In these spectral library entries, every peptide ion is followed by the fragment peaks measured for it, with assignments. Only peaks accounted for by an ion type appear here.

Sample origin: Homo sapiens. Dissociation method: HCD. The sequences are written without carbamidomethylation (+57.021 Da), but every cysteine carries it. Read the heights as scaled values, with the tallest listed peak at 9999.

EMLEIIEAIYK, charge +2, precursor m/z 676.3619
102.056/1930 [a1]|129.102/2300 [y1-H2O]|130.086/547 [y1-NH3]
136.076/682 [imm. Y]|147.113/1947 [y1]|215.139/2822 [LE-CO internal]
227.175/529 [II internal]|233.095/9193 [a2]|243.080/840 [b2-H2O]
243.134/7123 [LE internal]|261.091/6420 [b2]|310.176/4194 [y2]
314.171/2988 [IEA internal]|356.164/3930 [b3-H2O]|356.217/1880 [LEI internal]
374.175/1488 [b3]|423.260/2185 [y3]|427.253/3271 [IIEA internal]
485.205/2384 [b4-H2O]|494.298/3325 [y4]|503.217/602 [b4]
623.338/3462 [y5]|736.424/9999 [y6]|849.505/7602 [y7]
960.538/756 [y8-H2O]|978.549/6464 [y8]|1091.635/3794 [y9]
Conf.: very high

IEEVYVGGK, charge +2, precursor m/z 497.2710
129.103/1412 [y1-H2O]|130.088/200 [y1-NH3]|136.077/2622 [imm. Y]
147.114/727 [y1]|186.125/268 [y2-H2O]|201.125/845 [EV-CO internal]
204.136/1452 [y2]|215.141/8236 [a2]|229.120/1432 [EV internal]
235.146/1169 [VY-CO internal]|241.085/317 [EE-H2O internal]|243.136/5078 [b2]
259.094/1244 [EE internal]|261.158/7133 [y3]|263.141/777 [VY internal]
340.153/332 [EEV-H2O internal]|342.215/193 [y4-H2O]|358.164/1346 [EEV internal]
360.227/4936 [y4]|372.180/1395 [b3]|374.173/587 [EVY-H2O internal]
392.184/1848 [EVY internal]|521.229/810 [EEVY internal]|523.291/5043 [y5]
622.360/3564 [y6]|733.392/1390 [y7-H2O]|751.404/9999 [y7]
862.435/989 [y8-H2O]|863.440/1058 [y8-H2O iso1]|880.447/6137 [y8]
Conf.: very high

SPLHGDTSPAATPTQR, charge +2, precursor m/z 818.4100
110.072/1463 [imm. H]|310.115/784 [HGD internal]|407.241/1362 [a4]
435.235/4420 [b4]|492.256/995 [b5]|501.280/3846 [y4]
602.322/1309 [y5]|669.828/9999 [y13^2]|777.348/1200 [b8-H2O]
795.356/1288 [b8]|809.404/1605 [prec-H2O^2]|841.456/4649 [y8]
928.481/2868 [y9]|1029.544/1285 [y10]|1030.546/1435 [y10 iso1]
1135.530/984 [b12]|1144.571/1504 [y11]|1201.584/8349 [y12]
1338.640/1212 [y13]
Conf.: very high